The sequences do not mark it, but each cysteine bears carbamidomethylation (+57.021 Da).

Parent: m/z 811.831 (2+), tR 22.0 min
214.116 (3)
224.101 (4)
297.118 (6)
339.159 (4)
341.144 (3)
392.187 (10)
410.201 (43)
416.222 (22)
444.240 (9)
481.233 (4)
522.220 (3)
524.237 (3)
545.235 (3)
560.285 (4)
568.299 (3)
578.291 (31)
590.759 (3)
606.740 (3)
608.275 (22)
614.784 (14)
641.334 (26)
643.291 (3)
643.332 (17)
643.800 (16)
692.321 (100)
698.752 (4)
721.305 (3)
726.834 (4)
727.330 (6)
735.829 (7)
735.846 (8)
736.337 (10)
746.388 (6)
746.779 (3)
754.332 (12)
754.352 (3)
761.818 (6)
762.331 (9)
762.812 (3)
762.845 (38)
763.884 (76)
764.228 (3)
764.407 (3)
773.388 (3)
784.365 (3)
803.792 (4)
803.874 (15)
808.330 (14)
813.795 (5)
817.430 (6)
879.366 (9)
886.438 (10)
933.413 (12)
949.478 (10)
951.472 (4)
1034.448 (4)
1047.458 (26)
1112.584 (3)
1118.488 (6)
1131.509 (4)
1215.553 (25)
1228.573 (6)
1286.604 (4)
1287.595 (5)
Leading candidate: (ac)-S(ph)QGPPTGESSEPEAK
Posterior probability: 90%
Matched intensity: 13%
Backbone bonds with an ion: 6 of 14
Organism: Homo sapiens
Ions assigned:
214.116 (3) unknown
224.101 (4) unknown
297.118 (6) b3-H3PO4
339.159 (4) unknown
341.144 (3) unknown
392.187 (10) unknown
410.201 (43) unknown
416.222 (22) unknown
444.240 (9) y4
481.233 (4) unknown
522.220 (3) unknown
524.237 (3) unknown
545.235 (3) unknown
560.285 (4) unknown
568.299 (3) unknown
578.291 (31) unknown
590.759 (3) unknown
606.740 (3) unknown
608.275 (22) unknown
614.784 (14) y12++
641.334 (26) unknown
643.291 (3) y13++
643.332 (17) unknown
643.800 (16) unknown
692.321 (100) unknown
698.752 (4) unknown
721.305 (3) unknown
726.834 (4) unknown
727.330 (6) unknown
735.829 (7) unknown
735.846 (8) unknown
736.337 (10) unknown
746.388 (6) unknown
746.779 (3) unknown
754.332 (12) unknown
754.352 (3) unknown
761.818 (6) unknown
762.331 (9) unknown
762.812 (3) unknown
762.845 (38) precursor-H3PO4++
763.884 (76) unknown
764.228 (3) unknown
764.407 (3) unknown
773.388 (3) unknown
784.365 (3) unknown
803.792 (4) unknown
803.874 (15) unknown
808.330 (14) unknown
813.795 (5) unknown
817.430 (6) unknown
879.366 (9) unknown
886.438 (10) unknown
933.413 (12) y9
949.478 (10) unknown
951.472 (4) unknown
1034.448 (4) y10
1047.458 (26) unknown
1112.584 (3) unknown
1118.488 (6) unknown
1131.509 (4) y11
1215.553 (25) unknown
1228.573 (6) y12
1286.604 (4) unknown
1287.595 (5) unknown

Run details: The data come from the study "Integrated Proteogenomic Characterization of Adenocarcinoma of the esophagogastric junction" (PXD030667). The sample is from Homo sapiens. Proteogenomic study of adenocarcinoma of the esophagogastric junction (AEG), profiling the proteome and phosphoproteome of tumor tissues and paired normal adjacent tissues from 103 untreated patients. Tumor versus normal differences and proteomic subtypes of tumors were examined. Cleavage enzyme: trypsin. Tandem mass spectra were obtained on autoflex.